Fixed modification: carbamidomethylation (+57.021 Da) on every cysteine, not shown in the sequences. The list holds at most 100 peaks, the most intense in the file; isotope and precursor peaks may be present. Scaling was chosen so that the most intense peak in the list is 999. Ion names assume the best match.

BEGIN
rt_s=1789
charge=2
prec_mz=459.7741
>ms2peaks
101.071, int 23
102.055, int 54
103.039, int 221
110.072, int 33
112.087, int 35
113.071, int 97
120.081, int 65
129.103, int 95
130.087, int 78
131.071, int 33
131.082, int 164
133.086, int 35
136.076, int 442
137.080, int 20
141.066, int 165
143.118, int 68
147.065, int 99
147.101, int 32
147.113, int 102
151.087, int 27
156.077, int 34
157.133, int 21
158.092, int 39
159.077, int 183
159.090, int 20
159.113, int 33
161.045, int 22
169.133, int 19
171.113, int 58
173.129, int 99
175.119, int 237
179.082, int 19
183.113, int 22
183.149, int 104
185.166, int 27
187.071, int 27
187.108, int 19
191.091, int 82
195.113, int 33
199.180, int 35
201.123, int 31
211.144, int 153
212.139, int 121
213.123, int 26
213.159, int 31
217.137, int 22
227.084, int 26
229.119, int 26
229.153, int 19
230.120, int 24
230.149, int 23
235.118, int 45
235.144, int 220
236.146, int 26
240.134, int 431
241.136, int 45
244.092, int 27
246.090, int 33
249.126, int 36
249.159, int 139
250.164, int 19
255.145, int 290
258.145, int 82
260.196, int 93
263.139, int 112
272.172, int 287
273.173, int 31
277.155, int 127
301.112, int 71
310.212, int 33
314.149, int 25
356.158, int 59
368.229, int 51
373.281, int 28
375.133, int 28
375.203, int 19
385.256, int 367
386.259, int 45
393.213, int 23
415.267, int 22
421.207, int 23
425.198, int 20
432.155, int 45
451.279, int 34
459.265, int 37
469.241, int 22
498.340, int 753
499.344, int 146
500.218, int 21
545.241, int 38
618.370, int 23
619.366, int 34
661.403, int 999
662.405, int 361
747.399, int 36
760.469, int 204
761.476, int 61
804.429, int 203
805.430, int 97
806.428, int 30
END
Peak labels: 175.119 y(1) +R, 272.172 y(2) +P, 385.256 y(3) +I, 498.340 y(4) +I, 661.403 y(5) +Y, 760.469 y(6) +V, 159.077 b(2) +GT, 258.145 b(3) +V, 421.207 b(4) +Y, 158.092 y(1)-NH3, 255.145 y(2)-NH3, 368.229 y(3)-NH3, 141.066 b(2)-H2O, 240.134 b(3)-H2O, 131.082 a(2), 230.149 a(3), 393.213 a(4), 173.129 TV-CO internal, 183.113 TV-H2O internal, 183.149 IP-CO internal, 201.123 TV internal, 211.144 IP internal, 235.144 VY-CO internal, 249.159 YI-CO internal, 263.139 VY internal, 277.155 YI internal, 112.087 imm R-NH3, 136.076 imm Y, 137.080 imm Y iso1, 236.146 VY-CO internal iso1, 241.136 b(3)-H2O iso1, 250.164 YI-CO internal iso1, 273.173 y(2) iso1, 386.259 y(3) iso1, 499.344 y(4) iso1, 662.405 y(5) iso1, 761.476 y(6) iso1
Peptide call: GTVYIIPR (99%)
Theoretical neutral mass: 917.5335 Da
Intensity explained: 69%
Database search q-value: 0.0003
Observed mass: 917.534 Da
Stretches of unproven order: G1-T2

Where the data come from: enzyme=trypsin. Instrument: Q Exactive HF (fragmentation by HCD).